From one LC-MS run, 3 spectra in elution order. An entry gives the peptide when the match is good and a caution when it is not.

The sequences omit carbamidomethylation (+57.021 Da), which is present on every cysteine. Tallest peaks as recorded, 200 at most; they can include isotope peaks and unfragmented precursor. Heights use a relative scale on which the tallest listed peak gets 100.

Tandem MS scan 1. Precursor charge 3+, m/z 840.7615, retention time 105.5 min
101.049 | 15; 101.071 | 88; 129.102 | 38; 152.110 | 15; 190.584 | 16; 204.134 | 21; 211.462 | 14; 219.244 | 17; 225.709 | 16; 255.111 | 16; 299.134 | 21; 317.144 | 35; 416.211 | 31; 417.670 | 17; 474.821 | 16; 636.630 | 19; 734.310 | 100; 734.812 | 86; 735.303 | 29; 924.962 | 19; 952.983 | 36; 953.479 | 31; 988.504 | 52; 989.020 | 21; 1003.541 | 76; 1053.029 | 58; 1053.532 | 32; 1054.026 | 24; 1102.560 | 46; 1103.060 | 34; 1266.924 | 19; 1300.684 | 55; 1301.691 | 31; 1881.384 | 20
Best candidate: TSQVEAGSSASSKPTVPDTEISITK
Est. probability: 0.90
Could also be: -
Molecular formula: C105H178N28O43; Precursor mass error: +1.0 ppm; Explained intensity: 53%; Bond coverage: 5 of 24; Taxon: Physcomitrium patens
Peak labels:
m/z 101.071: imm(Q)
m/z 1053.029: y21^2
m/z 1300.684: y12
m/z 988.504: y20^2
m/z 1102.560: y22^2
m/z 129.102: y1-H2O
m/z 952.983: y19^2
m/z 317.144: b3
m/z 1103.060: y22^2+i
m/z 1053.532: y21^2+i
m/z 1301.691: y12+i
m/z 953.479: y19^2+i
m/z 416.211: b4
m/z 1054.026: y21^2+2i
m/z 299.134: b3-H2O

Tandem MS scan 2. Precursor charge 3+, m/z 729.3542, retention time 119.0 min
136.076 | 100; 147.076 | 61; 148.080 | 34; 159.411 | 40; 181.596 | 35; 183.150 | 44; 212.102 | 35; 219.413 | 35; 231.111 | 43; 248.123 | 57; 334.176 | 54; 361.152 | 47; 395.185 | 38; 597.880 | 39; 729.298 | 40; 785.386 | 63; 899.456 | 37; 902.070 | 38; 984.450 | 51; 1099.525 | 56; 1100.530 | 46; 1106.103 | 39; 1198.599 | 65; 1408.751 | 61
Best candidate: GSGTANQCPIVAEGSDKFAFK picked at isotope +2
Est. probability: 0.60
Could also be: -
Peak labels:
m/z 1198.599: y11
m/z 1408.751: y13
m/z 1099.525: y10
m/z 1100.530: y10+i
m/z 899.456: y8

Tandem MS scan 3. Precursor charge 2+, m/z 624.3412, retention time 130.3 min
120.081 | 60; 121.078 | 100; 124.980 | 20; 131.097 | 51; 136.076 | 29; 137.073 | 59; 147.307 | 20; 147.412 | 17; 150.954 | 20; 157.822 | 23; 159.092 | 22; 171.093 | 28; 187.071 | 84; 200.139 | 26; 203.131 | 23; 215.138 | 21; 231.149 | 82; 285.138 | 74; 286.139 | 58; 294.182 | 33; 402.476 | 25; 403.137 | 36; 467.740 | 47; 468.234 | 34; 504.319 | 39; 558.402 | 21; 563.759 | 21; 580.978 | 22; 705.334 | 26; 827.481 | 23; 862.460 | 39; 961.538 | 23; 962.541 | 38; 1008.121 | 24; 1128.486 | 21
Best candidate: EGVVGEATPLFK picked at isotope +1
Est. probability: 0.85
Could also be: -
Molecular formula: C57H91N13O18; Explained intensity: 26%; Bond coverage: 4 of 11; Taxon: Physcomitrium patens
Peak labels:
m/z 187.071: b2
m/z 120.081: imm(F)
m/z 286.139: int. VGE
m/z 504.319: y4
m/z 962.541: y9+i
m/z 294.182: y2
m/z 961.538: y9

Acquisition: The biological material was derived from Physcomitrium patens. The study asks how loss of the plastid/mitochondrial glutathione reductase GR1 affects the moss proteome and redox balance. Wild-type background (redox sensor line) and gr1 knockout protonema were metabolically labelled with 15N and mixed, under low light or after 1 h of high light, with one label swap per light condition. Sample details: material: protonema; treatment: high light; time: 1 h; mixed genotypes: wild type background (plastid roGFP2 sensor line) and gr1 knockout. Cleavage enzyme: trypsin. The instrument in this experiment was Q Exactive; ions were fragmented by HCD.